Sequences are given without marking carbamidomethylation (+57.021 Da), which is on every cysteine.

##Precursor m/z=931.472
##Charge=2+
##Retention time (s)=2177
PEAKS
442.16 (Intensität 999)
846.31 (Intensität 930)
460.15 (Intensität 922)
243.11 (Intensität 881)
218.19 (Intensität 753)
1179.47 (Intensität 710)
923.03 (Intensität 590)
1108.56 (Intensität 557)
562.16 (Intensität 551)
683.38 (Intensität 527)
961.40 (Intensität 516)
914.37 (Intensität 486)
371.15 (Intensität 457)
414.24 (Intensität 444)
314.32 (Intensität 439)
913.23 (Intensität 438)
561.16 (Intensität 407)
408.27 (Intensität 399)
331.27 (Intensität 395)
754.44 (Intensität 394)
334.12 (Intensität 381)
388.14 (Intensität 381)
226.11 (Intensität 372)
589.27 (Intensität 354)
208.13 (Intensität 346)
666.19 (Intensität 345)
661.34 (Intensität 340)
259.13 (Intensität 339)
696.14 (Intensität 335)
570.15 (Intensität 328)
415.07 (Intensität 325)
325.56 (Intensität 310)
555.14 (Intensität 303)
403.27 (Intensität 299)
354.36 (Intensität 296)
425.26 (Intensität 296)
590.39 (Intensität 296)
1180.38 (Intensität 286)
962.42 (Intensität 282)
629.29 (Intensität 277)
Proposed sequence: KNQAQLAFDAGEEELAK [99%]
Calculated monoisotopic mass: 1860.9218 Da; Intensity explained: 57%; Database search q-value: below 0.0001; Protein: Protein LiaH (liaH, O32201); Neutral mass: 1860.929 Da; Residues the ladder does not order: K1-N2, A10-E12, A16-K17
Fragment ions:
442.16 → b4+
846.31 → y8+
460.15 → y4+
243.11 → b2+
218.19 → y2+
1179.47 → y11+
1108.56 → y10+
683.38 → b6+
961.40 → y9+
371.15 → b3+
414.24 → a4+
331.27 → y3+
754.44 → b7+
226.11 → b2-NH3+
589.27 → y5+
570.15 → b5+
425.26 → b4-NH3+
1180.38 → y11+ isotope
962.42 → y9+ isotope

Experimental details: organism=Bacillus subtilis subsp. subtilis NCIB 3610 = ATCC 6051 = DSM 10. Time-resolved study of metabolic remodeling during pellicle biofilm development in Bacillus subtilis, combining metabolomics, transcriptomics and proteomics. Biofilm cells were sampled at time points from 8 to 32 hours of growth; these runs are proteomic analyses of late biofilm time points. Experimental condition: strain: NCIB 3610; material: pellicle biofilm cells; time: 32 h. The peptides come from proteins digested with trypsin. Fragmentation type: HCD. The fragment scans are low resolution (about ±0.5 m/z).